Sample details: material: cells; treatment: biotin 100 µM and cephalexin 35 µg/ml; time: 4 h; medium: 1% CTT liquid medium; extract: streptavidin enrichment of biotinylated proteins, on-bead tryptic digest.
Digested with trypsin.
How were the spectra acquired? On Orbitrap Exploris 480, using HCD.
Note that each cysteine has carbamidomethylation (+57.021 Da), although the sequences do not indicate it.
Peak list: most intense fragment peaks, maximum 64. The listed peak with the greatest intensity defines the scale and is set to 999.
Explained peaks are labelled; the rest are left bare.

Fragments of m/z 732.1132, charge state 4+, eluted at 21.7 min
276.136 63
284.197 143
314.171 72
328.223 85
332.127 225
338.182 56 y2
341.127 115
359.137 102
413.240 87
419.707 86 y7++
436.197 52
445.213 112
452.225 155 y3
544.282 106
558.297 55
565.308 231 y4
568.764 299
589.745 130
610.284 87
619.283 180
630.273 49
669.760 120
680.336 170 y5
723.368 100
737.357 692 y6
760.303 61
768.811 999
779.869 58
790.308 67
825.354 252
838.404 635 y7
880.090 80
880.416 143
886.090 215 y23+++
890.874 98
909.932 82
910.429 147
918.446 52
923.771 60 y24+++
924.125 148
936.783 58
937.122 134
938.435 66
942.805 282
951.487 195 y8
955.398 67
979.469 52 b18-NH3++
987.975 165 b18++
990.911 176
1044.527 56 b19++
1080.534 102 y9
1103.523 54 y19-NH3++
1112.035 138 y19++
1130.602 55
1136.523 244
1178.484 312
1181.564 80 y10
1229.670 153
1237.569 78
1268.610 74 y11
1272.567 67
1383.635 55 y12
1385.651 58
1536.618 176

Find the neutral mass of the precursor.
The neutral mass is 2924.424 Da, from (m/z − 1.00728) × 4.

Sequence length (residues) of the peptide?
It contains 26 residues.

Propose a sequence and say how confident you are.
VGIGTFQPKDEKNQDSTELTGDINYR - very high, 99%
Likely also present: VLAEMLPTCPQYCGHCTR, 3+, precursor 731.66. Ions: b3 284.197, b4 413.240, y3 436.197, b5 544.282, y5 630.273, y6 790.308, y9 1178.484, y12 1536.618